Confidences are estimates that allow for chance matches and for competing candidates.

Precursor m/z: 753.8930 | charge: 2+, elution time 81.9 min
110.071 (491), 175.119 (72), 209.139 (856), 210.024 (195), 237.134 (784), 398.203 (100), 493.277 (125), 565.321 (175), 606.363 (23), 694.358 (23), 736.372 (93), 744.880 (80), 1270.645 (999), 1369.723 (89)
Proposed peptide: HVGGTTFLEPVGHR
Est. probability: 90%
Elemental formula: C67H103N21O19 | Mass error: -1.6 ppm | Cleavages seen: 5 of 13 | Order taken from the database: G3-L8, P10-H13
Ion assignments: 110.071 (imm H); 175.119 (y1); 209.139 (a2); 237.134 (b2); 565.321 (y5); 694.358 (y6); 744.880 (parent-H2O^2); 1270.645 (y12); 1369.723 (y13)

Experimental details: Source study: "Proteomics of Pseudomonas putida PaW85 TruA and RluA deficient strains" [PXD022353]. Sample species: Pseudomonas putida KT2440. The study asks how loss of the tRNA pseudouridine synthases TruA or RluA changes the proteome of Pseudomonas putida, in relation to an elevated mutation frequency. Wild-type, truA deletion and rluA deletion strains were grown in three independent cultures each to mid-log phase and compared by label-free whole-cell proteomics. The sample: strain: PaW85 (KT2440 isogenic); material: whole cells; genotype: wild type; medium: M9 glucose + casamino acids; time: mid-log phase. Digestion: trypsin. Instrument of acquisition: LTQ Orbitrap XL.